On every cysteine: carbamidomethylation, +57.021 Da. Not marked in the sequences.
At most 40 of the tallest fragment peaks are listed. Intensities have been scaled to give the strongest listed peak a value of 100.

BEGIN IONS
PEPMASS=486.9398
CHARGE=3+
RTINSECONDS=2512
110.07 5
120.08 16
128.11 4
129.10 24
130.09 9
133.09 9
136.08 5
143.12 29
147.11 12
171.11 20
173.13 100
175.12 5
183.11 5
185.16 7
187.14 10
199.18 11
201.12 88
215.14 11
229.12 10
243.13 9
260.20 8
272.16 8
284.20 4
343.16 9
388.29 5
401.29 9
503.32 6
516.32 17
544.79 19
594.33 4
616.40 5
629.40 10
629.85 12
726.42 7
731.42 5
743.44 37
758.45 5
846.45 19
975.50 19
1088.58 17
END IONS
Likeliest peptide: SLAVLEDDIDKLK (confidence 99%)
Mods: none
Elemental formula: C64H111N15O23
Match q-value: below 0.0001
Protein match: CRAL-TRIO domain-containing protein (NEZAVI_LOCUS9158, A0A9P0HCI1)
Neutral mass: 1457.798 Da
Order not fixed by the main ion series: S1-L2
Labelled peaks: y_1-H2O = 129.10, y_1-NH3 = 130.09, AV-CO internal = 143.12, y_1 = 147.11, AV internal = 171.11, a_2 = 173.13, b_2-H2O = 183.11, b_2 = 201.12, LE-CO internal = 215.14, DI internal = 229.12, LE internal = 243.13, y_2 = 260.20, b_3 = 272.16, LAV internal = 284.20, y_3 = 388.29, y_4 = 503.32, y_9++ = 544.79, y_10++ = 594.33, y_5 = 616.40, y_11++ = 629.85, y_6 = 731.42, y_7 = 846.45, y_8 = 975.50, y_9 = 1088.58

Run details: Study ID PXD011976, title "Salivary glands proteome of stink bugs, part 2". The biological source of the sample is Nezara viridula. Peptides were generated by digestion with trypsin. These spectra were measured on Q Exactive Plus.